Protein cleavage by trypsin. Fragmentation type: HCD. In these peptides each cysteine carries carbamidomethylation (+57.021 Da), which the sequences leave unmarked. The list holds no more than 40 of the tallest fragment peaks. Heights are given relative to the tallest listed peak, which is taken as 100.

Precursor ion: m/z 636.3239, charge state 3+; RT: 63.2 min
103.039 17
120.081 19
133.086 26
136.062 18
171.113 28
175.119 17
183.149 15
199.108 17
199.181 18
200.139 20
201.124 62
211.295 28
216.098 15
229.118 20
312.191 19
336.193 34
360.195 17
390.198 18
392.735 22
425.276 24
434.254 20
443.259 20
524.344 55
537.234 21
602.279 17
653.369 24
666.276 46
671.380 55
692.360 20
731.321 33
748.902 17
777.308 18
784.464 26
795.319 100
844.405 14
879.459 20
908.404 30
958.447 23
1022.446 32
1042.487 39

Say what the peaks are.
ion	m/z
a2	171.113
b2	199.108
internal TN	216.098
b3	312.191
internal IVM[Oxidation]	360.195
y3	390.198
b4	425.276
b5	524.344
y4	537.234
y5-64	602.279
b6-18	653.369
y5	666.276
b6	671.380
y6-64	731.321
y6-18	777.308
b7	784.464
y6	795.319
y7-64	844.405
y7	908.404
y8-64	958.447
y8	1022.446

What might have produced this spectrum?
TPIIVM[Oxidation]ITNIEEM[Oxidation]NEK 0.99

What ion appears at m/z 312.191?
Identity of m/z 312.191: b3 - the first 3 residues (TPI), charge 1+.

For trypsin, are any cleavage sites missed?
No, none.

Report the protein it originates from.
Tyrosine-protein phosphatase non-receptor type 5 (Ptpn5, P54830), residues 368 to 383.

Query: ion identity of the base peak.
The signal at m/z 795.319 is annotated y6: the last 6 residues (EEMNEK), charge 1+.